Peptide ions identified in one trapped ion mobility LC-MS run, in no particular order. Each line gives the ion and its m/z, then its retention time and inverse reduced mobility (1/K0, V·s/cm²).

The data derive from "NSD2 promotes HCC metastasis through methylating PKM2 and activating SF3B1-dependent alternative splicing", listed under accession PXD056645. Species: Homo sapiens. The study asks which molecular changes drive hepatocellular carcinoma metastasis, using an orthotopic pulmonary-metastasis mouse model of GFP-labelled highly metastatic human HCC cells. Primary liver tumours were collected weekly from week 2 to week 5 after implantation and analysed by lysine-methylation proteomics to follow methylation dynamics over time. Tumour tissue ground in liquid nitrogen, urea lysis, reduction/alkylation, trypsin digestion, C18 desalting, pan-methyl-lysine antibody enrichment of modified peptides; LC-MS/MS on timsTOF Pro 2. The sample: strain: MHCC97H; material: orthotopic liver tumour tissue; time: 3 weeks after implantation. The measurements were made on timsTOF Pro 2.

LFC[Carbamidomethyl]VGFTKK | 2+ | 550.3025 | 30.5 min | 0.883
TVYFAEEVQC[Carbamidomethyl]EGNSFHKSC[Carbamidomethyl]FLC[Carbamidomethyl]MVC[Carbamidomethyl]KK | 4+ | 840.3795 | 42.2 min | 0.966
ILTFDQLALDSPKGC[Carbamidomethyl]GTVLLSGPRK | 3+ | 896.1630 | 49.0 min | 1.070
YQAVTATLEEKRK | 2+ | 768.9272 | 16.5 min | 1.071
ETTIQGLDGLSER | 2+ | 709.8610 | 32.9 min | 0.983